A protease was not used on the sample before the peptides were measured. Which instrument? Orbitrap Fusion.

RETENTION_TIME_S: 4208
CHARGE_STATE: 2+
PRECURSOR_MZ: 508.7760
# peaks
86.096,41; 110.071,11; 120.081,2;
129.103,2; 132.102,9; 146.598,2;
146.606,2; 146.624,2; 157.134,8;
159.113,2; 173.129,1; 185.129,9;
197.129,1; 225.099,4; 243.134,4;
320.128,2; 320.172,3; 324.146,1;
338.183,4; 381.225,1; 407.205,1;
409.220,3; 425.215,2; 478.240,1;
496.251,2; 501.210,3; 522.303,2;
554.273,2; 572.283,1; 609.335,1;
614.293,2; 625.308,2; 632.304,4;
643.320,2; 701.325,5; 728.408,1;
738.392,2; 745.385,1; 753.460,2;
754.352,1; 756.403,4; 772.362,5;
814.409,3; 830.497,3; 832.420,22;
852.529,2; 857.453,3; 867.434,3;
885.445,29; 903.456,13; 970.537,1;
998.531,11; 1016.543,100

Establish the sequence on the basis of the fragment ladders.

The precursor ion at m/z 508.7760 carries charge 2+, so its neutral mass is 1015.537 Da.

Starting from water plus a proton (19.018), the y series reads from the C-terminus:
y1 132.102: +113.084 = L/I
y? 632.304: +500.202 = an unread stretch
y? 745.385: +113.081 = L/I
y? 832.420: +87.035 = S
y? 903.456: +71.036 = A
Gap between the last y ion and the whole peptide (MH+): 113.09 = L/I

From the N-terminus, the b series, with one proton (1.007) as its origin:
b2 185.129: +184.122 = a mass that would fit A + L/I
b? 522.303: +337.174 = an unread stretch
b? 609.335: +87.032 = S
b? 756.403: +147.068 = F
b? 885.445: +129.042 = E
From the last b ion up to MH+ less water: 113.09 = L/I

The complement of y 632.304 lies 137.05 from b 522.303: H

The peptide in the match is IASIHSFEL, at 1015.534 Da by calculation. The steps do not tell L from I, so the letters chosen there are not shown by the ladders.

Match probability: 0.99
Marked peaks:
86.096 L/I immonium
110.071 H immonium
120.081 F immonium
132.102 y1
157.134 a2
185.129 b2
225.099 internal HS
243.134 y2-H2O
320.172 internal SIH-H2O
338.183 internal SIH
409.220 internal ASIH
425.215 internal SIHS
501.210 internal HSFE
522.303 b5
609.335 b6
614.293 y5-H2O
632.304 y5
728.408 a7
738.392 b7-H2O
745.385 y6
756.403 b7
814.409 y7-H2O
832.420 y7
857.453 a8
867.434 b8-H2O
885.445 b8
903.456 y8
1016.543 p